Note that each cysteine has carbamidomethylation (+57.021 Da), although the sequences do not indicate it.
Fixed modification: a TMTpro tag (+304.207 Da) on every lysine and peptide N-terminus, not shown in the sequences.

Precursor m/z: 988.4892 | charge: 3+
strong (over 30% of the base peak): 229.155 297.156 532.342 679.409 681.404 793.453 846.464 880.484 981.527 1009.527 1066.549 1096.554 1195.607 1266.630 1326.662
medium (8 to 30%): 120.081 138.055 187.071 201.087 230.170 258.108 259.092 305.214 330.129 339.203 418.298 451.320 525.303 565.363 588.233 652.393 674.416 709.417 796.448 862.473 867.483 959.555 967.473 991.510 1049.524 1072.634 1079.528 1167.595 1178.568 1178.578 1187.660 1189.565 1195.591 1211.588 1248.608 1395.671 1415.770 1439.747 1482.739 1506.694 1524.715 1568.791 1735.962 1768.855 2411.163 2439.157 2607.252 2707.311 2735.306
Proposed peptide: LNFNSEGEAEELMVDNWRPAQPL
How sure: 99%
Mods: only the fixed ones | Molecular formula: C124[13C]7H200N32[15N]2O42S | Precursor mass error: +0.1 ppm | Source protein: Carbonic anhydrase 2 (Ca2, P27139) | Taxon: Rattus norvegicus | Residues whose order the peaks leave open: M13-V14, P19-A20, P22-L23
Peak assignments:
ion	m/z
y_2	229.155
y_9	1096.554
b_6	1009.527
y_11	1326.662
b_4	793.453
y_8	981.527
b_5	880.484
b_7	1066.549
b_9	1266.630
y_6	681.404
b_3	679.409
b_2	532.342
int(PAQ)	297.156
b_1	418.298
b_11	1524.715
b_18	2439.157
b_21	2735.306
int(EA)	201.087
b_5-H2O	862.473
b_10	1395.671
y_12	1439.747
b_6-H2O	991.510
b_8	1195.591
a_21	2707.311
y_7	867.483
b_7-NH3	1049.524
int(EE)	259.092
imm. F	120.081
int(EG)	187.071
y_5	525.303
y_13	1568.791
b_9-H2O	1248.608
int(EAE)	330.129
cleaved tag	305.214
int(GEA)	258.108
b_20	2607.252
b_8-NH3	1178.568
b_11-H2O	1506.694
y_3-H2O	339.203
a_18	2411.163
a_8	1167.595
y_9-NH3	1079.528

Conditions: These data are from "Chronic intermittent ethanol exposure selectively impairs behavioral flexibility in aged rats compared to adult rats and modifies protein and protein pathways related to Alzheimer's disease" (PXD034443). Organism: Rattus norvegicus. Sample conditions: material: hippocampus; time: young adult (8 weeks old at start); tmt mix: ethanol gavage and water gavage rats; fraction: 19. Proteolysis was carried out with trypsin. The instrument used was Q Exactive HF.